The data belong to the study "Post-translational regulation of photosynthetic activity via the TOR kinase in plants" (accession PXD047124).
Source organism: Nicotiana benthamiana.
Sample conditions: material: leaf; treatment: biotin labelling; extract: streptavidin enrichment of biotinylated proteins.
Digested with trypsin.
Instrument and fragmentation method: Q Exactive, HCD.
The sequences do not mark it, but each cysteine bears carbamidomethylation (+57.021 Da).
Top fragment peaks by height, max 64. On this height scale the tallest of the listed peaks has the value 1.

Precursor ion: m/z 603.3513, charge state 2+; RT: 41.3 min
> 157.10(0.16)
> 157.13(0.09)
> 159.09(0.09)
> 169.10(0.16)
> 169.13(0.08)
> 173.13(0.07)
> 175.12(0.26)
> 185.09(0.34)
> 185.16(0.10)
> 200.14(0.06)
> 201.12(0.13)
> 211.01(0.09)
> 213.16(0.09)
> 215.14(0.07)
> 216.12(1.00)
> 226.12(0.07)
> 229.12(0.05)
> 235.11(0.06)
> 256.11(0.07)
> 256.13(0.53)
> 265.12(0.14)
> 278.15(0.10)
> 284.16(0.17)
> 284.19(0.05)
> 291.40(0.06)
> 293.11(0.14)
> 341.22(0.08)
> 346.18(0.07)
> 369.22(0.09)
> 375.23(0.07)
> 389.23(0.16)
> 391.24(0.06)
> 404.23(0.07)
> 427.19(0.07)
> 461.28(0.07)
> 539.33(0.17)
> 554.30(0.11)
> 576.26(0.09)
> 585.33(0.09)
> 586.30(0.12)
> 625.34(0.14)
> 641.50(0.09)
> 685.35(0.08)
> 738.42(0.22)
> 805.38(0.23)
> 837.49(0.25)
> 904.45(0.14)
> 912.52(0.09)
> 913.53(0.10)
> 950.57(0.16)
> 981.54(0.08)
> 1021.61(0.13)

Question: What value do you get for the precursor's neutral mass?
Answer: 1204.688 Da, obtained as 2 × (m/z − 1.00728).

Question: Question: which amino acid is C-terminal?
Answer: K (lysine).

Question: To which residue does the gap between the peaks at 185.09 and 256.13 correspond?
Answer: The spacing comes out at 71.04. That corresponds to alanine (A), residue mass 71.04.

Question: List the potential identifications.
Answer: SPAIVIAYLMK, very high, 99%

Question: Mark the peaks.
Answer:
278.15 y2
391.24 y3
554.30 y4
625.34 y5
738.42 y6
837.49 y7
950.57 y8
1021.61 y9
185.09 b2
256.13 b3
369.22 b4
157.10 a2
341.22 a4

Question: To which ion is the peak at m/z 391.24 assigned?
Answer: The annotation at m/z 391.24 is y3, which stands for the last 3 residues (LMK), charge 1+.